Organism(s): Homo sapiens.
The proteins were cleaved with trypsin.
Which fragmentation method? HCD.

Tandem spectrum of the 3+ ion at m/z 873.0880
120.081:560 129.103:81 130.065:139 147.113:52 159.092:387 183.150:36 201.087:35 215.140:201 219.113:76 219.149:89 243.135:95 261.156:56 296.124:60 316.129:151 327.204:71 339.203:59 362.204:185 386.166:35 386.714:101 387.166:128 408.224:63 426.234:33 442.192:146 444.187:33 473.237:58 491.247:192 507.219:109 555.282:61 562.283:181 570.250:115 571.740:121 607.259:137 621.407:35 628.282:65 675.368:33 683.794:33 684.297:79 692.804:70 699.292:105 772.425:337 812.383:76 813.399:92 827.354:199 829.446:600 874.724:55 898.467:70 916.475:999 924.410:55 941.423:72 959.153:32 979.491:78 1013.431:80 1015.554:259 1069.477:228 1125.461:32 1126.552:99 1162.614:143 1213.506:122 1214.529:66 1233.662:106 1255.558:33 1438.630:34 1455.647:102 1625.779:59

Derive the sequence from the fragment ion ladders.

Precursor m/z = 873.0880, charge = 3+, neutral mass = 2616.242 Da.

Series: y; read from: C-terminus; start: water plus a proton (19.018):
y1 147.113: +128.095 = K
y2 261.156: +114.043 = N
y3 362.204: +101.048 = T
y4 491.247: +129.043 = E
y5 562.283: +71.036 = A
y6 675.368: +113.085 = L/I
y7 772.425: +97.057 = P
y8 829.446: +57.021 = G
y9 916.475: +87.029 = S
y10 1015.554: +99.079 = V
y11 1162.614: +147.060 = F
y12 1233.662: +71.048 = A
Last y -> MH+ (whole peptide): 1383.59 = residues not identified by this step

Start at 1.007 (a proton) and follow the b series from the N-terminus:
b2 243.135: +242.128 = tentatively E + L/I, or K + N, order unknown
b? 812.383: +569.248 = residues not identified by this step
b? 941.423: +129.040 = E
b? 1069.477: +128.054 = Q
b? 1255.558: +186.081 = W
b? 1455.647: +200.089 = tentatively A + E, order unknown

Across the two ladders, b 1255.558 to the complement of y 1233.662: 129.04 = E

From these steps alone: {242.128}{569.248}EQWEAFVSGPLAETNK. L is written for L/I.

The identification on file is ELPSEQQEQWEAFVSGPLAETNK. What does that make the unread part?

- EL: calculated 242.127, observed 242.128
- PSEQQ: calculated 569.245, observed 569.248
Total: 2616.234 Da calculated, 2616.242 Da from the precursor.

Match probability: 0.99
Marked peaks: {"120.081": "imm F", "129.103": "y1-H2O", "147.113": "y1", "159.092": "imm W", "201.087": "internal EA", "215.140": "a2", "219.113": "internal AF", "243.135": "b2", "261.156": "y2", "316.129": "internal WE", "339.203": "internal GPLA", "362.204": "y3", "386.166": "internal EQQ", "386.714": "y7++", "387.166": "internal WEA", "442.192": "internal PSEQ", "444.187": "internal EQW", "473.237": "y4-H2O", "491.247": "y4", "562.283": "y5", "570.250": "internal PSEQQ", "675.368": "y6", "699.292": "internal PSEQQE", "772.425": "y7", "812.383": "b7", "829.446": "y8", "898.467": "y9-H2O", "916.475": "y9", "941.423": "b8", "1015.554": "y10", "1069.477": "b9", "1162.614": "y11", "1233.662": "y12", "1255.558": "b10", "1438.630": "b12-NH3", "1455.647": "b12"}